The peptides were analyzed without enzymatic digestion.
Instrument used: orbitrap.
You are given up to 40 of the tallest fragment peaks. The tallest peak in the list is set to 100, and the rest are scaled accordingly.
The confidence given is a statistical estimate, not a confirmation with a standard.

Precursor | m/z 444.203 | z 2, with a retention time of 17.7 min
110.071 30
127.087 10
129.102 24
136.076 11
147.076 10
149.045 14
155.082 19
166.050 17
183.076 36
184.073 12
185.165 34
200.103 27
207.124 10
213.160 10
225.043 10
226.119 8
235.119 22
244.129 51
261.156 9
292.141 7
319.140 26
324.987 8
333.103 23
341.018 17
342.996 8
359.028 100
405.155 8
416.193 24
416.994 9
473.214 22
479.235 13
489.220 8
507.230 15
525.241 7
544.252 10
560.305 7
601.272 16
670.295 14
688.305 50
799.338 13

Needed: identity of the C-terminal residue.
Tyrosine, Y.

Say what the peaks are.
319.140 [y2 +HY], 416.193 [y3 +P], 473.214 [y4 +G], 544.252 [y5 +A], 601.272 [y6 +G], 688.305 [y7 +S], 200.103 [b2 +AQ], 670.295 [y7-H2O], 799.338 [y8-NH3], 183.076 [b2-NH3], 226.119 [internal-AGP], 292.141 [internal-GPH], 110.071 [imm H], 136.076 [imm Y]

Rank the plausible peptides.
* AQSGAGPHY, probability 99%

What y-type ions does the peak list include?
y2, y3, y4, y5, y6 and y7.

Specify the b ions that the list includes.
b2.

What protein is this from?
Transcription factor Maf (MAF, O75444), residues 173 to 181.